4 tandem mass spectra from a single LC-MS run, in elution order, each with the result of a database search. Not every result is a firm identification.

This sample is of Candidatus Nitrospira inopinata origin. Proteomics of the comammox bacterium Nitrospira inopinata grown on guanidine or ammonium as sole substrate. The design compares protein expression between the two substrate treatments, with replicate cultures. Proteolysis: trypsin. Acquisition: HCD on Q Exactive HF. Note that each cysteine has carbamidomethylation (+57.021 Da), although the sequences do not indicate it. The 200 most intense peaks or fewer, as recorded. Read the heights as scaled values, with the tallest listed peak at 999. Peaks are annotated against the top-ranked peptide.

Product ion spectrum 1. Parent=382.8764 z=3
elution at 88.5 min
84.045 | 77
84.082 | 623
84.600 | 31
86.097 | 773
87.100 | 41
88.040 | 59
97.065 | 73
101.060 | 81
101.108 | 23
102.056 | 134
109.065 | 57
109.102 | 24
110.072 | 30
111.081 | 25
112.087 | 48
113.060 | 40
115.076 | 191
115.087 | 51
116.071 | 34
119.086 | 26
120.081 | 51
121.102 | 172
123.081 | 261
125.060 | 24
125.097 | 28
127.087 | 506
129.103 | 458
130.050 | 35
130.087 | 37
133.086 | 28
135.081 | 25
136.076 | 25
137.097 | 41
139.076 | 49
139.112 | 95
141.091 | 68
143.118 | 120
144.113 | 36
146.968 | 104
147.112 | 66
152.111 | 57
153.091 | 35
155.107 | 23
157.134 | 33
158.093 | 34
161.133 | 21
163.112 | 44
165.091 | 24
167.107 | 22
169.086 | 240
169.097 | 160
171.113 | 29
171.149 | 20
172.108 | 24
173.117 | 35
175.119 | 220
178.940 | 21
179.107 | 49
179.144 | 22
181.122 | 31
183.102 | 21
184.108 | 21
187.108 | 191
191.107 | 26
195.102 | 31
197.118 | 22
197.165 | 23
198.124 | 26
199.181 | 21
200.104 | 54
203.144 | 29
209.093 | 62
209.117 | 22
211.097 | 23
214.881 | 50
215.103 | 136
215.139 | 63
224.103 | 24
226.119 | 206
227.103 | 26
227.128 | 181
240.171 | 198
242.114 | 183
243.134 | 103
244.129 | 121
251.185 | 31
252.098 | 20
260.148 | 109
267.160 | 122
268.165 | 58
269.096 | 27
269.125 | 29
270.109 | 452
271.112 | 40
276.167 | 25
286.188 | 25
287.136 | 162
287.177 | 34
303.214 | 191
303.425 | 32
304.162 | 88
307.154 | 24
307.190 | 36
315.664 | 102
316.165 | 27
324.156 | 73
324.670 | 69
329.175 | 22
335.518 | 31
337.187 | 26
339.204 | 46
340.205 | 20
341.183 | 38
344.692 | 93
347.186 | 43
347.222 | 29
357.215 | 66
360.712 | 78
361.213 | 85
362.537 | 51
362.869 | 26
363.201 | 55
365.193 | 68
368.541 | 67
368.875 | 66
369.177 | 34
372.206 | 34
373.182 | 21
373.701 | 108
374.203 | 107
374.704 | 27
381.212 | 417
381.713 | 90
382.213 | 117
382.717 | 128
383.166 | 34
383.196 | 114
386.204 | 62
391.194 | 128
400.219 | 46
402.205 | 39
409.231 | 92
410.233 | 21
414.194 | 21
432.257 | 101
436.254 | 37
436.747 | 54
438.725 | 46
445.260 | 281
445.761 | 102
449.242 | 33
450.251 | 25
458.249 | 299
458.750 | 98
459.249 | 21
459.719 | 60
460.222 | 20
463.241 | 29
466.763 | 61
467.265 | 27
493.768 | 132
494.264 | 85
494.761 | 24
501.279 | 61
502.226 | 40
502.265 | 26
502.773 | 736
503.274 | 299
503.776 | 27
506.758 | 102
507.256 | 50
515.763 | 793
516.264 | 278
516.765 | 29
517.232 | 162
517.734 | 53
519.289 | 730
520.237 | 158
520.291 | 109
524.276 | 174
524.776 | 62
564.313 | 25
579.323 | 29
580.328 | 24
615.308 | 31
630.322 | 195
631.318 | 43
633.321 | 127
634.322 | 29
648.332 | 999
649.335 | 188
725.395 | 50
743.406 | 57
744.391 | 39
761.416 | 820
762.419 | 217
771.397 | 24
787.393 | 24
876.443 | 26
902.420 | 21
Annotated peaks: y1 +K = 147.112; y2 +R = 303.214; y2++ = 152.111; y3 +E = 432.257; y4 +S = 519.289; y4++ = 260.148; y5 +E = 648.332; y5++ = 324.670; y6 +L = 761.416; y6++ = 381.212; y7++ +K(carb) = 466.763; y8++ +D = 524.276; b2 +VD = 215.103; b3 +K(carb) = 386.204; y1-H2O = 129.103; y1-NH3 = 130.087; y2-NH3 = 286.188; y4-H2O = 501.279; y4-NH3 = 502.265; y5-H2O = 630.322; y5-H2O++ = 315.664; y6-H2O = 743.406; y6-NH3 = 744.391; y6-H2O++ = 372.206; y7-NH3++ = 458.249; y8-NH3++ = 515.763; b3-NH3 = 369.177; b7-NH3++ = 414.194; a2 = 187.108; LE-CO internal = 215.139; LE internal = 243.134; DK(carb) internal = 287.136; SER internal = 373.182; DK(carb)L internal = 400.219; ESER internal = 502.226; imm E-H2O = 84.045; imm K-NH3 = 84.082; imm L/I = 86.097; imm D = 88.040; imm K = 101.108; imm E = 102.056; imm R-NH3 = 112.087; imm L/I 13C = 87.100; y5-H2O++ 13C = 316.165; y6++ 13C = 381.713; y7-NH3++ 13C = 458.750; y7-NH3++ 13C2 = 459.249; y7++ 13C = 467.265; y8-NH3++ 13C = 516.264; y8-NH3++ 13C2 = 516.765; y4 13C = 520.291; y8++ 13C = 524.776; y5 13C = 649.335; y6 13C = 762.419
Candidates, best first:
  VDK(carb)LESERK	tentative, 55%
  (carb)-VDKLESERK	speculative, 35%
The peaks do not settle the modification site.

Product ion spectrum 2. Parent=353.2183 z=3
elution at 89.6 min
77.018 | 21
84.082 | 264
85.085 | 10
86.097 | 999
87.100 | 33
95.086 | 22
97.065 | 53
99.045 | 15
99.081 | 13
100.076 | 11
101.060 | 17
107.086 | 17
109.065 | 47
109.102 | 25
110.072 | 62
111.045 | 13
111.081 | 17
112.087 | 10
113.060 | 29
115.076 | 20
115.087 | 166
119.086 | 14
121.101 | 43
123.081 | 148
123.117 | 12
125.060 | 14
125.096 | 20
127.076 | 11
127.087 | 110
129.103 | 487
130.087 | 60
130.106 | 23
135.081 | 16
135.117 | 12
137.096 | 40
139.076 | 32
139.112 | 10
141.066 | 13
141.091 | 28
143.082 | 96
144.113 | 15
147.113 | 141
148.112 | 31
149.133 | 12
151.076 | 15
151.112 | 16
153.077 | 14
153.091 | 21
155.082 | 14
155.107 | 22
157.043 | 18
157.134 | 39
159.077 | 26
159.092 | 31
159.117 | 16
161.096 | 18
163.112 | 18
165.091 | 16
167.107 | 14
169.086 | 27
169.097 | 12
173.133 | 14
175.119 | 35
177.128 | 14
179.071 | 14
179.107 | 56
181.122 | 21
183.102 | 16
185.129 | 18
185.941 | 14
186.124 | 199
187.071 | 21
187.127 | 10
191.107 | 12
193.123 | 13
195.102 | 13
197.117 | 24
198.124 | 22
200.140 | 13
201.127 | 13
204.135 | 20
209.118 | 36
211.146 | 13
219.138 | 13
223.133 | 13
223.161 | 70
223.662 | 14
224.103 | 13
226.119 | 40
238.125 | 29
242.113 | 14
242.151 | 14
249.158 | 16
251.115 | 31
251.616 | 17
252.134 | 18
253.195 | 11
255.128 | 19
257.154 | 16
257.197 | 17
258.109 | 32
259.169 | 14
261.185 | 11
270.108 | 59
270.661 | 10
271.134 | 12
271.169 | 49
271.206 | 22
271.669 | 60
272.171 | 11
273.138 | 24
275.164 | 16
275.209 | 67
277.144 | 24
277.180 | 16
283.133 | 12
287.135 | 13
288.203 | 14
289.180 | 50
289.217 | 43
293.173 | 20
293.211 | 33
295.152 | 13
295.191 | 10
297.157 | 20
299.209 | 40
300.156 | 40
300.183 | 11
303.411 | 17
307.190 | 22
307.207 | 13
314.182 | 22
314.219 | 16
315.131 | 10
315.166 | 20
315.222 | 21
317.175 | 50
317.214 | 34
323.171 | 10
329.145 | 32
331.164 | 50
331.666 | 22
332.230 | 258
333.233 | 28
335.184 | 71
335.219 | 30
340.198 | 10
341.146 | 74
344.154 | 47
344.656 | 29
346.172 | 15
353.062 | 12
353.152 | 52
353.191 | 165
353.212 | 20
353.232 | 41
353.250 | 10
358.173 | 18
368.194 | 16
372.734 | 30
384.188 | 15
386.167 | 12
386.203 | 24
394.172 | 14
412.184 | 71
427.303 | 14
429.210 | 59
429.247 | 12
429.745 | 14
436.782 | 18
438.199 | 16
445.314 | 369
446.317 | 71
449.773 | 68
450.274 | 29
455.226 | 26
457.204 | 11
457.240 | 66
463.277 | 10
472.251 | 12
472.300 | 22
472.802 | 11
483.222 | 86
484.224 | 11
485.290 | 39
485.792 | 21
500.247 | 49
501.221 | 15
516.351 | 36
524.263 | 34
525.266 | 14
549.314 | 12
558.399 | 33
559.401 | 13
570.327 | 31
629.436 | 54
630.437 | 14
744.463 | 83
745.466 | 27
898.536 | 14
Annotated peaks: y1 +K = 147.113; y2 +K = 275.209; y3 +G = 332.230; y4 +L = 445.314; y4++ = 223.161; y5 +I = 558.399; y6 +A = 629.436; y6++ = 315.222; y7 +D = 744.463; y7++ = 372.734; y8++ +K = 436.782; y9++ +A = 472.300; b3 +(carb)-AAK = 314.182; b4 +D = 429.210; b5 +A = 500.247; y1-H2O = 129.103; y1-NH3 = 130.087; y2-H2O = 257.197; y3-H2O = 314.219; y4-H2O = 427.303; b3-NH3 = 297.157; b4-NH3 = 412.184; b5-NH3 = 483.222; b5-NH3++ = 242.113; a5 = 472.251; LGK internal = 299.209; DAI internal = 300.156; AKD internal = 315.166; AKDA internal = 386.203; imm K-NH3 = 84.082; imm L/I = 86.097; imm K-NH3 13C = 85.085; imm L/I 13C = 87.100; y1-H2O 13C = 130.106; y4++ 13C = 223.662; y3 13C = 333.233; y4 13C = 446.317; y9++ 13C = 472.802; b5-NH3 13C = 484.224; y5 13C = 559.401; y6 13C = 630.437; y7 13C = 745.466
Candidates, best first:
  (carb)-AAKDAILGKK	good, 90%

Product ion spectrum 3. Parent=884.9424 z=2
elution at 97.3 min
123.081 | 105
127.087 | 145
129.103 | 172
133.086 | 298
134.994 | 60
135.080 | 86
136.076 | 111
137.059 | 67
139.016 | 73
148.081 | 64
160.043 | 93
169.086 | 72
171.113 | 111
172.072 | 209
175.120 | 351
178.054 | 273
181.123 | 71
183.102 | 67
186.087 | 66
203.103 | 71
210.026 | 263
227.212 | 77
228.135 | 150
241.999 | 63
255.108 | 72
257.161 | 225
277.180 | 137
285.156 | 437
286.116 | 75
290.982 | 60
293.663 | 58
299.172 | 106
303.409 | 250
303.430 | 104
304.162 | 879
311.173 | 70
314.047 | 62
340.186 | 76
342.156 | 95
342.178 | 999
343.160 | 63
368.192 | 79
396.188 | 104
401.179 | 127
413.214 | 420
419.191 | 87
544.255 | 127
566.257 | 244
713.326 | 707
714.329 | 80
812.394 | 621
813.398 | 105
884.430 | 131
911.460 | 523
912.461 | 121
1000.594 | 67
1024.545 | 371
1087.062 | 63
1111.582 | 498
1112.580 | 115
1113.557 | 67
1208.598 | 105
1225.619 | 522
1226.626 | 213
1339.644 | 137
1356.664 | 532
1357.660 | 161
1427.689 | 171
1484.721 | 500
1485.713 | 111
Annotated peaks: y1 +R = 175.120; y2 +E = 304.162; y3 +D = 419.191; y4 +F = 566.257; y5 +F = 713.326; y6 +V = 812.394; y7 +V = 911.460; y8 +L = 1024.545; y9 +S = 1111.582; y10 +N = 1225.619; y11 +M = 1356.664; y12 +A = 1427.689; y13 +G = 1484.721; b2 +(carb)-AG = 172.072; b3 +L = 285.156; b4 +G = 342.178; b5 +A = 413.214; b6 +M = 544.255; y3-H2O = 401.179; y10-NH3 = 1208.598; y11-NH3 = 1339.644; a3 = 257.161; GL internal = 171.113; GLG internal = 228.135; GLGA internal = 299.172; y5 13C = 714.329; y6 13C = 813.398; y7 13C = 912.461; y9 13C = 1112.580; y10 13C = 1226.626; y11 13C = 1357.660; y13 13C = 1485.713
Candidates, best first:
  (carb)-AGLGAMNSLVVFFDER	good, 90%

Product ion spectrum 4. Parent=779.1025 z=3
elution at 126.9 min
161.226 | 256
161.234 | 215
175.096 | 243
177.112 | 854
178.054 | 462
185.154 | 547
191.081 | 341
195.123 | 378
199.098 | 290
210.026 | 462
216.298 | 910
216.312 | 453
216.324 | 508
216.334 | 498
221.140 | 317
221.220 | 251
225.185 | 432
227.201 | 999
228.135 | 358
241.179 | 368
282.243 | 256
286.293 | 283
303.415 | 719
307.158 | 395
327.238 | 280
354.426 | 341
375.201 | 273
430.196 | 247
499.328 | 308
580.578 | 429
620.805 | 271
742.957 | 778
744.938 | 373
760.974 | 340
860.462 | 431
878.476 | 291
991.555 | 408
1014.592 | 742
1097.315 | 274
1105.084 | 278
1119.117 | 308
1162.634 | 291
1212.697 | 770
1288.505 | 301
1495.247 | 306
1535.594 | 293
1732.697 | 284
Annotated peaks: y10 = 1014.592; y12 +PT = 1212.697; b9 = 878.476; b10 +L = 991.555; b9-H2O = 860.462
Candidates, best first:
  LDHGAIASLLMPTPTASVIGTLR with an M+1 precursor	tentative, 60%